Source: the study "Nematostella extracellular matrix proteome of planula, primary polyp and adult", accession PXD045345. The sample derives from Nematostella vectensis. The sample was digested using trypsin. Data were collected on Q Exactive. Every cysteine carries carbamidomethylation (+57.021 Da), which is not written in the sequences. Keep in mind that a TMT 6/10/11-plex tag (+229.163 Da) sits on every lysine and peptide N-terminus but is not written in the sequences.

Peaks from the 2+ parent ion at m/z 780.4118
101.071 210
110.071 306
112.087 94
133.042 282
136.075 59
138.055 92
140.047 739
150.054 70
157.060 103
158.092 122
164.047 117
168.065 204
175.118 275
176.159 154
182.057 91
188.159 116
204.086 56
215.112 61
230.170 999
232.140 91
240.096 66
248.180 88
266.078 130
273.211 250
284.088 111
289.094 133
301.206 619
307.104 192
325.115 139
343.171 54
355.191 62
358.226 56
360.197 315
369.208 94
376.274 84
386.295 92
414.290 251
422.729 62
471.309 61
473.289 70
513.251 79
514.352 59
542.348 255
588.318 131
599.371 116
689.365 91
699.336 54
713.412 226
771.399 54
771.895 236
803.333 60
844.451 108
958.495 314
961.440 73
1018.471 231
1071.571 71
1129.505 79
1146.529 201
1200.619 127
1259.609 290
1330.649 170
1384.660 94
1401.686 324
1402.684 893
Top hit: ALQGNMNIEQGR
How sure: 99%
PTMs: only the fixed ones
Molecular formula: C61[13C]4H111N20[15N]O21S
Monoisotopic mass: 1558.8089 Da
Explained intensity: 52%
Backbone bonds with an ion: 11 of 11
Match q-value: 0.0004
Protein: long-chain-fatty-acid--CoA ligase (NEMVEDRAFT_v1g231022, A7SW65)
Protein positions: 269-280
Protein's organism: Nematostella vectensis
Measured neutral mass: 1558.809 Da
Peak assignments:
101.071 210 Imm-Q
110.071 306 unassigned
112.087 94 Imm-R-NH3
133.042 282 unassigned
136.075 59 unassigned
138.055 92 unassigned
140.047 739 unassigned
150.054 70 unassigned
157.060 103 unassigned
158.092 122 y_1-NH3
164.047 117 unassigned
168.065 204 unassigned
175.118 275 y_1
176.159 154 unassigned
182.057 91 unassigned
188.159 116 unassigned
204.086 56 unassigned
215.112 61 y_2-NH3
230.170 999 whole tag
232.140 91 y_2
240.096 66 unassigned
248.180 88 unassigned
266.078 130 unassigned
273.211 250 a_1
284.088 111 unassigned
289.094 133 unassigned
301.206 619 b_1
307.104 192 unassigned
325.115 139 unassigned
343.171 54 y_3-NH3
355.191 62 unassigned
358.226 56 unassigned
360.197 315 y_3
369.208 94 unassigned
376.274 84 unassigned
386.295 92 a_2
414.290 251 b_2
422.729 62 unassigned
471.309 61 unassigned
473.289 70 unassigned
513.251 79 unassigned
514.352 59 a_3
542.348 255 b_3
588.318 131 unassigned
599.371 116 b_4
689.365 91 unassigned
699.336 54 y_6-NH3
713.412 226 b_5
771.399 54 p-H2O^2
771.895 236 p-NH3^2
803.333 60 unassigned
844.451 108 b_6
958.495 314 b_7
961.440 73 y_8
1018.471 231 y_9
1071.571 71 b_8
1129.505 79 y_10-NH3
1146.529 201 y_10
1200.619 127 b_9
1259.609 290 y_11
1330.649 170 unassigned
1384.660 94 unassigned
1401.686 324 unassigned
1402.684 893 unassigned